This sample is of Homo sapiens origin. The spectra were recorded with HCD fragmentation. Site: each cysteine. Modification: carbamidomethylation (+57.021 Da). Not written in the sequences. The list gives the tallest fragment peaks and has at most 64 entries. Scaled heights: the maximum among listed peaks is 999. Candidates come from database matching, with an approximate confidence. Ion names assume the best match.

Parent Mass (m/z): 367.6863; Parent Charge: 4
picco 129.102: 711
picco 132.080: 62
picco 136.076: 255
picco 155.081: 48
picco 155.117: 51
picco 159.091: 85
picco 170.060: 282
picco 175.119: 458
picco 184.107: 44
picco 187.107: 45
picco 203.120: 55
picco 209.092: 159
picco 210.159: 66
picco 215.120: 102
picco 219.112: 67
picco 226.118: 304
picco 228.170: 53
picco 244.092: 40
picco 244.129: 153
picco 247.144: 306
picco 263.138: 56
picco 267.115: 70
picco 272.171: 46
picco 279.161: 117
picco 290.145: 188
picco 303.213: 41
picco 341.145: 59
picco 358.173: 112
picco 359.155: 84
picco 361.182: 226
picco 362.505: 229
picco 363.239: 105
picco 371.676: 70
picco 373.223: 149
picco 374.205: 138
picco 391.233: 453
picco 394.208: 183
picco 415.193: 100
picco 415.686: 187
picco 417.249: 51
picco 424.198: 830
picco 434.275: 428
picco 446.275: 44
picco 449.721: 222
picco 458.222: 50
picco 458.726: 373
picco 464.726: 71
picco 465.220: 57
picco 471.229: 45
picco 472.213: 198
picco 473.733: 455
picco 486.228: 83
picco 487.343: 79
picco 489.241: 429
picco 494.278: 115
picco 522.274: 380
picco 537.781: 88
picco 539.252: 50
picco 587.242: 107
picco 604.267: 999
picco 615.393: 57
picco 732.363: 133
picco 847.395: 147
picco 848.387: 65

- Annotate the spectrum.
  y1 +R (175.119), y2 +D (290.145), y3 +A (361.182), y4 +Q (489.241), y5 +D (604.267), y6 +K (732.363), y7 +D (847.395), y7++ (424.198), y8++ +V (473.733), y9++ +M (539.252), b2 +KV (228.170), b3 +Y (391.233), b4 +M (522.274), y4-H2O (471.229), y4-NH3 (472.213), y5-NH3 (587.242), y6-NH3++ (358.173), y7-H2O++ (415.193), y7-NH3++ (415.686), y8-H2O++ (464.726), y8-NH3++ (465.220), b2-H2O (210.159), b3-H2O (373.223), b3-NH3 (374.205), a3 (363.239), a4 (494.278), int. DQ (244.092), int. DK (244.129), int. VY (263.138), int. DKD (359.155), int. VDKD (458.222), imm. Y (136.076)

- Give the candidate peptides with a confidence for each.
  1) KVYMVDKDQADR (secure)

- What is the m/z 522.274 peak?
  The peak at m/z 522.274 is the ion b4, which here means the first 4 residues (KVYM), charge 1+.